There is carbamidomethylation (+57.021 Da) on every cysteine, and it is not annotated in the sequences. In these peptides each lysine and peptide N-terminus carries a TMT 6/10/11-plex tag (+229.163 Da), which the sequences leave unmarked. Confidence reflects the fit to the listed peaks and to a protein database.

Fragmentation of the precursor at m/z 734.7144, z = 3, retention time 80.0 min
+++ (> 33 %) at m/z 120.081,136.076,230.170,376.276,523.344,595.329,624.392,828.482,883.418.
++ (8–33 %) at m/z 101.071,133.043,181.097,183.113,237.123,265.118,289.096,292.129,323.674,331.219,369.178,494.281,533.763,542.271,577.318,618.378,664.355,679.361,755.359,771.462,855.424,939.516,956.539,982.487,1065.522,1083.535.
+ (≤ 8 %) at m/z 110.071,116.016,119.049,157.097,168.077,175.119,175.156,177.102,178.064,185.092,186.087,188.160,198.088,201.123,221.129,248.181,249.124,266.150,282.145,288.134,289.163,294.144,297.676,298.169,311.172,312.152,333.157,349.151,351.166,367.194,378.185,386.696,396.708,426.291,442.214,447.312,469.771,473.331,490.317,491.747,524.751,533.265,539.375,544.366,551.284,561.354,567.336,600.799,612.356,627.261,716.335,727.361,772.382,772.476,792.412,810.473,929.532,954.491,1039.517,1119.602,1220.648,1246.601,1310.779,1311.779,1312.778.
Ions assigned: y1 +K at 376.276, y2 +F at 523.344, y3 +T at 624.392, y4 +F at 771.462, y5 +G at 828.482, y6 +Q at 956.539, y7 +Y at 1119.602, y8 +T at 1220.648, b1 +T at 331.219, b2 +Y at 494.281, b3 +T at 595.329, b4 +C at 755.359, b5 +Q at 883.418, b6 +V at 982.487, b7 +T at 1083.535, b8 +Y at 1246.601, y5-H2O at 810.473, y6-NH3 at 939.516, y6-H2O^2 at 469.771, b3-H2O at 577.318, b7-H2O at 1065.522, a3 at 567.336, a4 at 727.361, a5 at 855.424, a6 at 954.491, VT-H2O internal at 183.113, QG internal at 186.087, VT internal at 201.123, FT-CO internal at 221.129, YT-CO internal at 237.123, FT internal at 249.124, YT internal at 265.118, CQ internal at 289.096, YQ internal at 292.129, QGF internal at 333.157, YQG internal at 349.151, Q immonium at 101.071, F immonium at 120.081, C(cam) immonium at 133.043, Y immonium at 136.076, cleaved tag at 230.170
Proposed peptides:
#1 TYTCQVTYQGFTFK (99%)
Mods: only the fixed ones
Formula: C96[13C]8H154N20[15N]2O28S
Intensity explained: 73%
Bond coverage: 13 of 13
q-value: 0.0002
Precursor neutral mass: 2201.121 Da
Order not fixed by the main ion series: none

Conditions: Taxonomy: Canis lupus. The sample: material: serum. The protein sample was treated with trypsin for digestion. The measurements were made on Q Exactive.